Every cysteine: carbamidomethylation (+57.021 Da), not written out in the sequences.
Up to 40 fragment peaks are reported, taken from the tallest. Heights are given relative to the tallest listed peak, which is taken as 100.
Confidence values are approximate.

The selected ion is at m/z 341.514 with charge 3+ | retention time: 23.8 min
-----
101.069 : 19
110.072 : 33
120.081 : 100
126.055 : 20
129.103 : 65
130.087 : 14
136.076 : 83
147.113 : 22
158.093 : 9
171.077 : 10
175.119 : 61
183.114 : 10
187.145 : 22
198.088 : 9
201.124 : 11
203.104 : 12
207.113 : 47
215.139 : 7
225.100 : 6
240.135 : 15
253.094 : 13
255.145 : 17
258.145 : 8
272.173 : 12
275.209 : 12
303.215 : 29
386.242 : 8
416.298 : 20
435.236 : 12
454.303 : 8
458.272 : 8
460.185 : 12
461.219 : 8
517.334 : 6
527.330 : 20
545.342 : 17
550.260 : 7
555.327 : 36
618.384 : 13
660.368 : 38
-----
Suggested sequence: QSFDEIKR 99%
Mods: none
Elemental formula: C44H71N13O15
Calculated monoisotopic mass: 1021.5193 Da
Explained intensity: 36%
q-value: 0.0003
Protein: Tyrosine-protein kinase G-rich domain-containing protein (HMPREF9195_00263, A0AA87NMZ6)
Residues: 205-212
Ions assigned: imm F (120.081) | y1-NH3 (158.093) | y1 (175.119) | b2-H2O (198.088) | y2 (303.215) | y3 (416.298) | b4-H2O (460.185) | y4-H2O (527.330) | y4 (545.342) | y5 (660.368)

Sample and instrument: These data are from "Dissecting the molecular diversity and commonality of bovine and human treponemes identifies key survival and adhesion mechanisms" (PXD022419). Conditions of this sample: material: cell pellet. Digestion of the proteins employed trypsin. The spectra were recorded on Q Exactive.